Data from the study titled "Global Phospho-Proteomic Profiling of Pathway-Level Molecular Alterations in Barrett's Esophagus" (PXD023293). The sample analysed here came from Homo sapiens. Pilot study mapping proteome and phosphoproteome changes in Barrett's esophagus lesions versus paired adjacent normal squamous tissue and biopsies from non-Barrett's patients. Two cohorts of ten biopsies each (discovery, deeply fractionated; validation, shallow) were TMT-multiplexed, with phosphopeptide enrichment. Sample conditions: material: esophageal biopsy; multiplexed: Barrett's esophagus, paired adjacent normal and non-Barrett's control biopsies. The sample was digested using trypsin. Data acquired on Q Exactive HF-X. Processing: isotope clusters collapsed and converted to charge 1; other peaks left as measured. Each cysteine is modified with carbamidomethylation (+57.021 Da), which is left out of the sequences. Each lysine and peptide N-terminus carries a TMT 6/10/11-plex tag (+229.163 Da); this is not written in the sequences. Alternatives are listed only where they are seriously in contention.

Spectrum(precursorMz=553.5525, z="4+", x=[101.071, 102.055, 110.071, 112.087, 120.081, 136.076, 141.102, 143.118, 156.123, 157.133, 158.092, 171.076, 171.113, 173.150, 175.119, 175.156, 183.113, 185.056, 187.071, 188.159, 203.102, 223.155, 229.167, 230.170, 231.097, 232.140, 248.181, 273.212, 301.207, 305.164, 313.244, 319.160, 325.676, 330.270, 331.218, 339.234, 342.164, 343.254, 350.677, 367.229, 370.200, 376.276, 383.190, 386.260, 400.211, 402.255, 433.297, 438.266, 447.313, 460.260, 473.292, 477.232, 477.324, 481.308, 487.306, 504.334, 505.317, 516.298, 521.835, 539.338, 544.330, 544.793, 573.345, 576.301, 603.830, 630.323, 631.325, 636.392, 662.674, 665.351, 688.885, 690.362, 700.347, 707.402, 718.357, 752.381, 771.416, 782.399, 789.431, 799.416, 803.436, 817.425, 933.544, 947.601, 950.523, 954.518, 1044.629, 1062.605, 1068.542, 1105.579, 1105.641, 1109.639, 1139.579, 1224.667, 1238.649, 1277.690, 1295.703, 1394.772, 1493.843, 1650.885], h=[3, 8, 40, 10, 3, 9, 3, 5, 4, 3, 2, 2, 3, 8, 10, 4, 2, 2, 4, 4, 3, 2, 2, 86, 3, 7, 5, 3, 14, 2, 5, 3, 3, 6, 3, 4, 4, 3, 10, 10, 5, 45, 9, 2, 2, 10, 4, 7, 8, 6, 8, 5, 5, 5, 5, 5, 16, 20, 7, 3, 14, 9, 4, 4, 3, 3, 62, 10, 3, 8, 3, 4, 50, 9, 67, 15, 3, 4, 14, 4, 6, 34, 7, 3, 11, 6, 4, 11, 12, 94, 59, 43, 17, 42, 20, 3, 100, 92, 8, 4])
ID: ATNDSVVADKSCEK
Posterior probability: 99%
Modifications: only the fixed ones; Explained intensity: 59%; Protein match: Proteasome subunit beta type-10 (PSMB10, P40306); Residues: 59-72
Identified fragments: y1 at 376.276; y2 at 505.317; y3 at 665.351; y4 at 752.381; y5 at 1109.639; y6 at 1224.667; y7 at 1295.703; y8 at 1394.772; y9 at 1493.843; b1 at 301.207; b2 at 402.255; b3 at 516.298; b4 at 631.325; b5 at 718.357; b6 at 817.425; y2-H2O at 487.306; y6-H2O^2 at 603.830; y7-H2O at 1277.690; y8-H2O^2 at 688.885; b5-H2O at 700.347; b6-H2O at 799.416; a1 at 273.212; a5 at 690.362; a6 at 789.431; internal VA-CO at 143.118; internal VA at 171.113; internal AD at 187.071; internal DK at 473.292; internal ADK at 544.330; E immonium at 102.055; intact tag at 230.170